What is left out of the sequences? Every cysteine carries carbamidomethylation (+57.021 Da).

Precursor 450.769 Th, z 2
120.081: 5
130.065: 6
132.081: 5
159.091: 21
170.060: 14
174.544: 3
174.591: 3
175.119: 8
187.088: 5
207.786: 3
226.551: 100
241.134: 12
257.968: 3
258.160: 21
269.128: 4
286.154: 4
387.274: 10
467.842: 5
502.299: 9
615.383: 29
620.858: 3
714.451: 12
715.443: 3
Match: WVIDVIR
Probability: 99%
Modified residues: none | Molecular formula: C43H69N11O10 | Calculated mass: 899.5229 Da | Matched intensity: 40% | Backbone bonds with an ion: 5 of 6 | Neutral mass: 899.523 Da | Order not shown by the fragments: V5-I6
Peak annotations:
615.383 y5
159.091 Imm-W
258.160 a2
714.451 y6
387.274 y3
502.299 y4
175.119 y1
286.154 b2

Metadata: organism=Fomitopsis pinicola. The protease here was trypsin. Source instrument: Orbitrap Exploris 480.